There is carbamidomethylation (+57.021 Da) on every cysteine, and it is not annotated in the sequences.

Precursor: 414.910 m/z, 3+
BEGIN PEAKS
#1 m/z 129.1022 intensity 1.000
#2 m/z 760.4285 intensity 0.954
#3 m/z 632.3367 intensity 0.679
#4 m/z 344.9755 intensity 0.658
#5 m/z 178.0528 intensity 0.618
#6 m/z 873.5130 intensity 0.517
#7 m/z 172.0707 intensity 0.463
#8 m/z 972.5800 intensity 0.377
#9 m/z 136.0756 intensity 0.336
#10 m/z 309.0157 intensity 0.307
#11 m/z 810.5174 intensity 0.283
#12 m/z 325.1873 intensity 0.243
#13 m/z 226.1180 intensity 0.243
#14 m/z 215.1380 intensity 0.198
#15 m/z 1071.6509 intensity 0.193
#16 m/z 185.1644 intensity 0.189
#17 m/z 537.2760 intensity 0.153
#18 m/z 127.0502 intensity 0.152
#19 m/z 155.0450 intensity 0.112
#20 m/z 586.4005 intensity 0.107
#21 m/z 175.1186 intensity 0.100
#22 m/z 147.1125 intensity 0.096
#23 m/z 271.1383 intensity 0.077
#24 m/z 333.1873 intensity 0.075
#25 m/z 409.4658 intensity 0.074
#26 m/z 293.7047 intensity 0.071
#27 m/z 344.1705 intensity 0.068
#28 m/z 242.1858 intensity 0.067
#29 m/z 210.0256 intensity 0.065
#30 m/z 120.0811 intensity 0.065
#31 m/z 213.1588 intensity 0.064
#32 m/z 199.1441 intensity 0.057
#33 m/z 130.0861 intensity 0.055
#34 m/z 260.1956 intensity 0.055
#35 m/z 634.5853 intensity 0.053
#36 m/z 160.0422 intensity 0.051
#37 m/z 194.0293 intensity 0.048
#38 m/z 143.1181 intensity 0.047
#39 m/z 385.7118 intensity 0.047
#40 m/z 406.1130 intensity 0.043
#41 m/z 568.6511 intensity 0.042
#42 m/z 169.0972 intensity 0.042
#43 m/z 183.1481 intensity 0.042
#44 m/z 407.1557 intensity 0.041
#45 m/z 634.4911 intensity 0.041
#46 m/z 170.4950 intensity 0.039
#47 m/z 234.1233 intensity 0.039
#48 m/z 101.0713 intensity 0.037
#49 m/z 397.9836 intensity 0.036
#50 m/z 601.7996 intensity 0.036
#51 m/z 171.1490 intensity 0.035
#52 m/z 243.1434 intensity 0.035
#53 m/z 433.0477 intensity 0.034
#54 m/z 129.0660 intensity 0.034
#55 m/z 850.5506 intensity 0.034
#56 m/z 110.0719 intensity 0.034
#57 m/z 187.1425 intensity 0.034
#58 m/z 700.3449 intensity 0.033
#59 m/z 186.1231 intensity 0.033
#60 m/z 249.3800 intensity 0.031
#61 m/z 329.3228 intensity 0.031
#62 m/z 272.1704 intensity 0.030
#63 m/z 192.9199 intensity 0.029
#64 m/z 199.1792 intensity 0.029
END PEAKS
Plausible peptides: {"GNVVLKGELSAR": "99%"}
Modified residues: none; Chemical formula: C53H95N17O17; Explained intensity: 36%; Protein's organism: Homo sapiens; Order not shown by the fragments: G1-N2, G7-L9, S10-A11
Marked peaks: 155.0450: b2-NH3; 172.0707: b2; 175.1186: y1; 243.1434: a3; 271.1383: b3; 333.1873: y3; 632.3367: y6; 760.4285: y7; 873.5130: y8; 972.5800: y9; 1071.6509: y10

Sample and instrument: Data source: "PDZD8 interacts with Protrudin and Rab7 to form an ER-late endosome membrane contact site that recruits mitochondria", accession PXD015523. The biological source of the sample is Homo sapiens. Sample conditions: strain: HCT116; material: cells; treatment: DSP crosslinking; extract: immunoprecipitation, on-bead tryptic digest. Peptides were produced with trypsin as the protease. The measurements were made on Q Exactive Plus. Multiply charged fragments may be listed at their singly charged m/z, since the data were charge-deconvoluted.